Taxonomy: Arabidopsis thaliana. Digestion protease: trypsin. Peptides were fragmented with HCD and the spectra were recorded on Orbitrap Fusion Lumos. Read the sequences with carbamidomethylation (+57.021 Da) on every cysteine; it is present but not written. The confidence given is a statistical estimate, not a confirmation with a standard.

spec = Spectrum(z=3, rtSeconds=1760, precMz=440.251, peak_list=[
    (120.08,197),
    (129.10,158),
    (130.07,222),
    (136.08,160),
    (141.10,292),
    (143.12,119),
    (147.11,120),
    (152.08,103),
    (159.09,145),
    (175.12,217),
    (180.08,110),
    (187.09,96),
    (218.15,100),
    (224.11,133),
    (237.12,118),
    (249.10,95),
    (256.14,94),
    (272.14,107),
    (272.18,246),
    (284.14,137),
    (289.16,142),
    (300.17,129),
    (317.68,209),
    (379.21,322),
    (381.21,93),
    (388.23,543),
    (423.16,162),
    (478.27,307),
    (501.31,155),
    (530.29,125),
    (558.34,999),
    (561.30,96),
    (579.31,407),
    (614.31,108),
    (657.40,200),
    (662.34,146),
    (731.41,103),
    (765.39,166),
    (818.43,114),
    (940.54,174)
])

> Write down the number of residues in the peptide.
Peptide length = 11 residues.

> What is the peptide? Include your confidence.
LQHPWVGIVNR (99%)

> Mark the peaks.
175.12 is y1+, 289.16 is y2+, 388.23 is y3+, 501.31 is y4+, 558.34 is y5+, 657.40 is y6+, 940.54 is y8+, 379.21 is b3+, 662.34 is b5+, 381.21 is b6++, 818.43 is b7+, 272.14 is y2-NH3+, 256.14 is int(PW-CO), 284.14 is int(PW), 159.09 is imm W

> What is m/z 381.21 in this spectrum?
m/z 381.21 represents b6++, namely the first 6 residues (LQHPWV), charge 2+.

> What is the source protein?
Phragmoplastin DRP1C (DRP1C, Q8LF21), residues 234 to 244; number of other genes with the same peptide: 3.

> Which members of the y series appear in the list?
y1, y2, y3, y4, y5, y6 and y8.

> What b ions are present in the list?
b3, b5, b6 and b7.